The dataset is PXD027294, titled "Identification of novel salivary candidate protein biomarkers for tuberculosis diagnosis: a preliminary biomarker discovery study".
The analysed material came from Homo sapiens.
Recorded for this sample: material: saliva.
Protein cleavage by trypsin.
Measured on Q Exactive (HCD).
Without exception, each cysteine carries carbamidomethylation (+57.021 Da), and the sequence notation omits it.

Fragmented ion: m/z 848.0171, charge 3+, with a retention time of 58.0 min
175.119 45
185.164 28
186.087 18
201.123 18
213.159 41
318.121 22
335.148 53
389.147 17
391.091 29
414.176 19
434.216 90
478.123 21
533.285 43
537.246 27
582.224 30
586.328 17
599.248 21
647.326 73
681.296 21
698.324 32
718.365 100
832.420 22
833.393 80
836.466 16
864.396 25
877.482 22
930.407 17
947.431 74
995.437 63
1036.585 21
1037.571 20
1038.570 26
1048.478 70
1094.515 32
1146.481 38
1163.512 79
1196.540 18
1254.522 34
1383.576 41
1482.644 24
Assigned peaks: 175.119 = y1, 186.087 = b2, 201.123 = TV internal, 318.121 = y2-17, 335.148 = y2, 389.147 = DSW internal, 391.091 = CDD internal, 434.216 = y3, 478.123 = CDDS internal, 533.285 = y4, 647.326 = y5, 698.324 = b7-18, 718.365 = y6, 833.393 = y7, 930.407 = y8-17, 947.431 = y8, 1048.478 = y9, 1146.481 = y10-17, 1163.512 = y10
Peptide call: QGSWGTVCDDSWDTNDANVVCR
Certainty: 0.99
Modified residues: only the fixed ones; Calculated monoisotopic mass: 2541.0285 Da; Share of listed intensity explained: 62%; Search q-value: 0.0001; Protein's organism: Homo sapiens; Neutral mass: 2541.029 Da; Specificity: one end was not made by the enzyme